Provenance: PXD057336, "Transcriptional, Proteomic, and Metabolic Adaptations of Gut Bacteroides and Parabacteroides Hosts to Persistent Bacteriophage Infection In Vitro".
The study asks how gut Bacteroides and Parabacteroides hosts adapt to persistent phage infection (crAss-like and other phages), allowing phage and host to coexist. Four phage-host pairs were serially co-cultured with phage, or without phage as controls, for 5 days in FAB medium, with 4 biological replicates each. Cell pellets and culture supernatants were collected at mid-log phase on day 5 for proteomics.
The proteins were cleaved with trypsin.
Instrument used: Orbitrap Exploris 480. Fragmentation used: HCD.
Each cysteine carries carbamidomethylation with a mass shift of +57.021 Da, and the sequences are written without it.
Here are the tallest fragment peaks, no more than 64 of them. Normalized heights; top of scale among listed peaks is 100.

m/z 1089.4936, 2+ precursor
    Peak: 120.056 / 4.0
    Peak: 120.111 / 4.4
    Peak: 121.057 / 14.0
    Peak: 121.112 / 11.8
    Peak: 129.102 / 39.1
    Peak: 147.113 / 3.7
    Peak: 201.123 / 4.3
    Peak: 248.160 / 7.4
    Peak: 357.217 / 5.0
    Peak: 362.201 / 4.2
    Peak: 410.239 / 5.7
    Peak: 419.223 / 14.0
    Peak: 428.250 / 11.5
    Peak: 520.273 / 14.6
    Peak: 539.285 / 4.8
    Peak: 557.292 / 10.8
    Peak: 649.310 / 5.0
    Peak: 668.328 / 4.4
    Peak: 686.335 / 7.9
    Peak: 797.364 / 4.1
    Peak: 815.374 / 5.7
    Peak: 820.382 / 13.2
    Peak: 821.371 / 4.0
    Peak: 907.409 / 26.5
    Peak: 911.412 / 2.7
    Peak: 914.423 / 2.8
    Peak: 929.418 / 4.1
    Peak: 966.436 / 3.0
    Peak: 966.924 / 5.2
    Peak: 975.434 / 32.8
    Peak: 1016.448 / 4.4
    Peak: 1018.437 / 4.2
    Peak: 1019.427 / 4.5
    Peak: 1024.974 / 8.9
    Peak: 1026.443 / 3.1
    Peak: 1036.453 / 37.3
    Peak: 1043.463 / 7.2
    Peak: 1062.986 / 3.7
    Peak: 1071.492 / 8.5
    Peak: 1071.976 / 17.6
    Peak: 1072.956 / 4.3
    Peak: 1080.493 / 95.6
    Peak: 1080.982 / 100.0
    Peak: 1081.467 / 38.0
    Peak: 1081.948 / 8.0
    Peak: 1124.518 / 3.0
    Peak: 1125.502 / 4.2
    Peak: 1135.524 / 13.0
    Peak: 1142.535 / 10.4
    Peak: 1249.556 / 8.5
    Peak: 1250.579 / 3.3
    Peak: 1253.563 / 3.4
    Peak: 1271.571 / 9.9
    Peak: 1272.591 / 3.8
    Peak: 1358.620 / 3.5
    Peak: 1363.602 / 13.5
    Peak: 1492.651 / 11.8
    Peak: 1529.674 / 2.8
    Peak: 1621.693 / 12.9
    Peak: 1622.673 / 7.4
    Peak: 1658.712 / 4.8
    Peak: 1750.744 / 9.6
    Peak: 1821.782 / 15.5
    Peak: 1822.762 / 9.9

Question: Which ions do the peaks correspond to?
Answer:
y1-H2O 129.102
y1 147.113
a2 201.123
y2 248.160
b3 357.217
y3 362.201
b4-H2O 410.239
y4 419.223
b4 428.250
y5 520.273
b5-H2O 539.285
b5 557.292
y6 649.310
b6-H2O 668.328
b6 686.335
b7-H2O 797.364
b7 815.374
y8 820.382
y9 907.409
b8-H2O 911.412
b8 929.418
y18-H2O²⁺ 966.436
y18-NH3²⁺ 966.924
y18²⁺ 975.434
b19²⁺ 1016.448
y10-H2O 1018.437
y10-NH3 1019.427
y19²⁺ 1024.974
b9-NH3 1026.443
y10 1036.453
b9 1043.463
precursor-H2O²⁺ 1080.493
precursor-NH3²⁺ 1080.982
b10-H2O 1124.518
b10-NH3 1125.502
y11 1135.524
b10 1142.535
y12 1249.556
b11-H2O 1253.563
b11 1271.571
b12 1358.620
y13 1363.602
y14 1492.651
b14 1529.674
y15 1621.693
b15 1658.712
y16 1750.744
y17 1821.782

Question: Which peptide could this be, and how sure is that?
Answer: EVKAEEENNVESGNETGNTK (prob. 99%)